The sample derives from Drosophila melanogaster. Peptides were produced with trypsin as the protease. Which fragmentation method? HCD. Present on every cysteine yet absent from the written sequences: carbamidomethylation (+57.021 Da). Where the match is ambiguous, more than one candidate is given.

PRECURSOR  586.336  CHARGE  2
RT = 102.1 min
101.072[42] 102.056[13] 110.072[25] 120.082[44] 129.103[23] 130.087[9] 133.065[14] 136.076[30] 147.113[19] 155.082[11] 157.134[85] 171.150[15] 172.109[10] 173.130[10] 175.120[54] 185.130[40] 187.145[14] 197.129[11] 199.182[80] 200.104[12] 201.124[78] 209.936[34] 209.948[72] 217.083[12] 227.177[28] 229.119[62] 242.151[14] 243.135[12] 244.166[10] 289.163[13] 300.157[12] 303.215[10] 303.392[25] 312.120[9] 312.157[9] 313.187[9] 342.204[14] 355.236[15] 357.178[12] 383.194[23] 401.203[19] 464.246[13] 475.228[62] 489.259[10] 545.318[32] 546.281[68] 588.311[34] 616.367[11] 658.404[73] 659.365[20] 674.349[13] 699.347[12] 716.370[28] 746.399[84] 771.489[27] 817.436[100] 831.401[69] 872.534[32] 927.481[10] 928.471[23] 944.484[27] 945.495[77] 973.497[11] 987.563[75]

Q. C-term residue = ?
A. Arginine, R.

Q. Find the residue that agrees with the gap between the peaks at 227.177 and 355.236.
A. Taking the difference yields 128.059, in agreement with glutamine (Q), residue mass 128.059.

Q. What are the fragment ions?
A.
* 175.120 = y1 +R
* 489.259 = y3 +QW
* 546.281 = y4 +G
* 659.365 = y5 +L
* 746.399 = y6 +S
* 817.436 = y7 +A
* 945.495 = y8 +Q
* 227.177 = b2 +LL
* 355.236 = b3 +Q
* 927.481 = y8-H2O
* 928.471 = y8-NH3
* 464.246 = y8-H2O²⁺
* 199.182 = a2
* 313.187 = int. LQA
* 101.072 = Q immonium

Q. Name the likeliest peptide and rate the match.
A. LLQASLGQWR - near certain
Probable co-eluting peptide: DLLDQIGEGGR, charge 2, m/z 586.80; its peaks: b2 229.119, y3 289.163, b3 342.204, y5 475.228, y6 588.311, y7 716.370, y8 831.401, y9 944.484